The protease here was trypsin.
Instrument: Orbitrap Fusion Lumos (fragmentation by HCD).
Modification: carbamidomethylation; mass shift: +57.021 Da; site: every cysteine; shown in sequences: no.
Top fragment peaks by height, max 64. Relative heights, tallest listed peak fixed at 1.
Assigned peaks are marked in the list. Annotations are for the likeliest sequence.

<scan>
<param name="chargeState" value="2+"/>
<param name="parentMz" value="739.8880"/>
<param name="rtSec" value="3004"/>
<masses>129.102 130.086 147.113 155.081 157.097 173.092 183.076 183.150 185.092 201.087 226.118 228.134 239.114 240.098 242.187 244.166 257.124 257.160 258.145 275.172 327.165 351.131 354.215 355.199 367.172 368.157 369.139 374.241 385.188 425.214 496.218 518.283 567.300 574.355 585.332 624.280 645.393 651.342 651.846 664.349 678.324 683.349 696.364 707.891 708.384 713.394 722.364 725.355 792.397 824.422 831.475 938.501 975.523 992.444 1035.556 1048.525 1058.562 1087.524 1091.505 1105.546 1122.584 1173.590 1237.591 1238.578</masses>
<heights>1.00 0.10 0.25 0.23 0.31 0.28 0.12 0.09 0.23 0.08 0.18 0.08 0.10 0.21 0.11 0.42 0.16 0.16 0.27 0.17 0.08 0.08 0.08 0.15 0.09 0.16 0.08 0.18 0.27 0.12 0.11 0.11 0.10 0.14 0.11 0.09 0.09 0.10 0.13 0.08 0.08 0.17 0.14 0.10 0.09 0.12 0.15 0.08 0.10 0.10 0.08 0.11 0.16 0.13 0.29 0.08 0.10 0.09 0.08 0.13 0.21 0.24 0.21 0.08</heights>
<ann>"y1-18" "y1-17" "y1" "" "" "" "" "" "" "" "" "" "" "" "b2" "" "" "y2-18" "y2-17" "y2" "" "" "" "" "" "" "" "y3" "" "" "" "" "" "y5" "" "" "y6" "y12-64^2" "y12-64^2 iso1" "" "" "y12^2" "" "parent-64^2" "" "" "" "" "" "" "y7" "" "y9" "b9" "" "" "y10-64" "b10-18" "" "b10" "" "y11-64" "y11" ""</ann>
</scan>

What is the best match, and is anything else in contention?
IKN(deam)M(ox)GSWASLVQK
Estimated confidence: near certain

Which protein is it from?
Bromodomain-containing protein 4 (BRD4, O60885), residues 1196 to 1208.

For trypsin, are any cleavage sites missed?
1 skipped, after K2.